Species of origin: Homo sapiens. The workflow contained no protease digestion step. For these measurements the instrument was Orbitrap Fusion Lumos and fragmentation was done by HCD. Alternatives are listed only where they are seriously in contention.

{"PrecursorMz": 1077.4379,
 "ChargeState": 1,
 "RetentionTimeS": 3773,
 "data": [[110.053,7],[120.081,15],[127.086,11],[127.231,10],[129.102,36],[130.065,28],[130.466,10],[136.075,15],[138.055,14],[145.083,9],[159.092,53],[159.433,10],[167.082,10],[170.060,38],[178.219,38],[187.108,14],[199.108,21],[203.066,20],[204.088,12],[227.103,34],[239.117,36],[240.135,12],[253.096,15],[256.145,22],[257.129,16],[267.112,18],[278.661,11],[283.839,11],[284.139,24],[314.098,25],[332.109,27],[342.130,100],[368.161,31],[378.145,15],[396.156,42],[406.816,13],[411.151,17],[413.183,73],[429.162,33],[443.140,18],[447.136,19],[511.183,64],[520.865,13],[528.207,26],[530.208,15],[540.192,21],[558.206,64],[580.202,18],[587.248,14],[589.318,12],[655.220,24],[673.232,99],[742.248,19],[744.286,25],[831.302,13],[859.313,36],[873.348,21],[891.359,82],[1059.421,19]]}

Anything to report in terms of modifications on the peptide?
Negative.

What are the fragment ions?
891.359	y8
284.139	b2 +WP
413.183	b3 +E
528.207	b4 +D
744.286	b6 +SE
859.313	b7 +D
873.348	y8-H2O
256.145	a2
1059.421	precursor-H2O
314.098	internal EDS-H2O
332.109	internal EDS
342.130	internal PED
429.162	internal PEDS
447.136	internal DSED
558.206	internal PEDSE
673.232	internal PEDSED
159.092	immonium W

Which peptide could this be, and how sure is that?
WPEDSEDSL, 99%

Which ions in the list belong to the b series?
b2, b3, b4, b6 and b7.